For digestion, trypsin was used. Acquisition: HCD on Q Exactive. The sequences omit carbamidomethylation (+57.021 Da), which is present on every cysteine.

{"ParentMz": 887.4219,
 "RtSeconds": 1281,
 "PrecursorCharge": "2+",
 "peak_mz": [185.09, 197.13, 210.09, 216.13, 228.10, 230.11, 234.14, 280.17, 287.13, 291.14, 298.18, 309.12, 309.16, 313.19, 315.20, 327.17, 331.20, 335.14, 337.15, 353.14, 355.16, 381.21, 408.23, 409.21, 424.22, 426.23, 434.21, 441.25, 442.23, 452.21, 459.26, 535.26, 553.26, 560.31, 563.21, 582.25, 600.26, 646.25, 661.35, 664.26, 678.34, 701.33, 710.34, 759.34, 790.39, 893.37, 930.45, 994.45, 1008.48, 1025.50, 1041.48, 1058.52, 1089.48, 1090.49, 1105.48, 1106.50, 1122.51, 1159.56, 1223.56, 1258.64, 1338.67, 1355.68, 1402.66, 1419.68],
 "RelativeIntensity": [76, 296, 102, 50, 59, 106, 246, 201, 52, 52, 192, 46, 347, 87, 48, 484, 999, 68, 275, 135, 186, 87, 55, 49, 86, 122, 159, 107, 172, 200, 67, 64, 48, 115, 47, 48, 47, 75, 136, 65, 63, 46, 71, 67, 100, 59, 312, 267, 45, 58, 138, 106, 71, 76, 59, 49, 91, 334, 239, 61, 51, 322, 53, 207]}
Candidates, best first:
1) VD[Dehydrated]GTPVTQGM[Oxidation]ETTQPSK: 60%
2) VDGT[Dehydrated]PVTQGM[Oxidation]ETTQPSK: 25%
The fragments leave the site open.
Assigned peaks, assuming the first:
internal PS 185.09
internal PV 197.13
y2-H2O 216.13
internal TQ 230.11
y2 234.14
internal TPV-H2O 280.17
internal TQG 287.13
internal TPV 298.18
y3-H2O 313.19
a4 327.17
y3 331.20
b4-H2O 337.15
internal D[Dehydrated]GTP 353.14
b4 355.16
a5 424.22
internal PVTQ 426.23
b5-H2O 434.21
y4-H2O 441.25
y4-NH3 442.23
b5 452.21
y4 459.26
y5 560.31
y6 661.35
y13-H2O++ 701.33
y13++ 710.34
y7 790.39
y9-CH4SO 930.45
y9 994.45
y10-CH4SO 1058.52
y10-NH3 1105.48
y10 1122.51
y11-CH4SO 1159.56
y11 1223.56
y13-CH4SO 1355.68
y13-NH3 1402.66
y13 1419.68